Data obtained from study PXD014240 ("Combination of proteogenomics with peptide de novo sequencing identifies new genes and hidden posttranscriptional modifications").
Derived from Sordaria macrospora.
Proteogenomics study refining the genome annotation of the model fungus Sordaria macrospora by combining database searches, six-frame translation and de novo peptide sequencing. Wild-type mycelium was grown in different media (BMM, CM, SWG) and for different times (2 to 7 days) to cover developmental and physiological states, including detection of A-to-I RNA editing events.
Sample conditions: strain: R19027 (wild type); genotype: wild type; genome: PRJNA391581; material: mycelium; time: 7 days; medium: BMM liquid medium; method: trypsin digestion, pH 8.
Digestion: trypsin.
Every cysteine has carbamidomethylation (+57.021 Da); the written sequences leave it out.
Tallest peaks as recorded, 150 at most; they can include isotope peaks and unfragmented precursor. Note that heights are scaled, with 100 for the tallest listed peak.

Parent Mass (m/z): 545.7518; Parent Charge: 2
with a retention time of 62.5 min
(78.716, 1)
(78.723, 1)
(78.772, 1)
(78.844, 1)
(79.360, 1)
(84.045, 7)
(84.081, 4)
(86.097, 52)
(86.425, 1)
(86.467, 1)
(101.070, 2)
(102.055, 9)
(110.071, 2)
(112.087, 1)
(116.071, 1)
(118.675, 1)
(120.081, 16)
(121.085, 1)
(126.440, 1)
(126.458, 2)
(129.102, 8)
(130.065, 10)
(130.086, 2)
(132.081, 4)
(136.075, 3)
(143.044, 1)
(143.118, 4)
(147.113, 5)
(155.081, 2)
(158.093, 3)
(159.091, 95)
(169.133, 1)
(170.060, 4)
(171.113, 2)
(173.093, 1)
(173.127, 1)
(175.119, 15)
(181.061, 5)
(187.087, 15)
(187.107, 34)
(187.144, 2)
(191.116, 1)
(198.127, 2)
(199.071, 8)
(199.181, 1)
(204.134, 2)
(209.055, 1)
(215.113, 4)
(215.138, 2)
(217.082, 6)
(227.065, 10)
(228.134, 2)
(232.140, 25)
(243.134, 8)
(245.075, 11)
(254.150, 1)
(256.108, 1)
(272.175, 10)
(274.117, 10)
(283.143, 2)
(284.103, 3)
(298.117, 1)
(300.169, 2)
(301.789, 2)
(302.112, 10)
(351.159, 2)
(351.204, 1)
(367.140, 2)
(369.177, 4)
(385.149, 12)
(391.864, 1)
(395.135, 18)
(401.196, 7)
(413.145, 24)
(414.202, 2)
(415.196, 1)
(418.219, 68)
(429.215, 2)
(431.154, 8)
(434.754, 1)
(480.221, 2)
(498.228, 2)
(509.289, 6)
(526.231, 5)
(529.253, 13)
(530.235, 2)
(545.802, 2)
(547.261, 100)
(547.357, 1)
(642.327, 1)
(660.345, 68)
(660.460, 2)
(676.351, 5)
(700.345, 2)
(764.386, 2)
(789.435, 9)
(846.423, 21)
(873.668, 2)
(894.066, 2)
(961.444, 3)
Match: EDWLEWGR
Assignment confidence: confident, 99%
Other candidates: n/a
Mods: none
Formula: C50H67N13O15
Monoisotopic mass: 1089.4880 Da
Error: +1.0 ppm
Intensity explained: 59%
Protein: CENP-V/GFA domain-containing protein (SMACR_06832, A0A8S8ZPA1)
Taxon: Sordaria macrospora
Neutral mass: 1089.489 Da
Peptide ends: one end was not made by the enzyme
Order not shown by the fragments: L4-E5
Peaks accounted for:
| m/z | ion |
|---|---|
| 159.091 | imm. W |
| 418.219 | y3 |
| 660.345 | y5 |
| 86.097 | imm. L/I |
| 232.140 | y2 |
| 413.145 | b3-H2O |
| 846.423 | y6 |
| 175.119 | y1 |
| 529.253 | y4-H2O |
| 245.075 | b2 |
| 302.112 | int. DW |
| 274.117 | int. DW-CO |
| 272.175 | int. WL-CO |
| 227.065 | b2-H2O |
| 102.055 | a1 |
| 243.134 | int. LE |
| 431.154 | b3 |
| 84.045 | imm. E-H2O |
| 401.196 | y3-NH3 |
| 217.082 | a2 |
| 526.231 | b4-H2O |
| 215.113 | y2-NH3 |
| 158.093 | y1-NH3 |
| 961.444 | y7 |
| 300.169 | int. WL |
| 429.215 | int. WLE |
| 215.138 | int. LE-CO |
| 530.235 | y4-NH3 |
| 642.327 | y5-H2O |
| 112.087 | imm. R-NH3 |
| 415.196 | y6-NH3++ |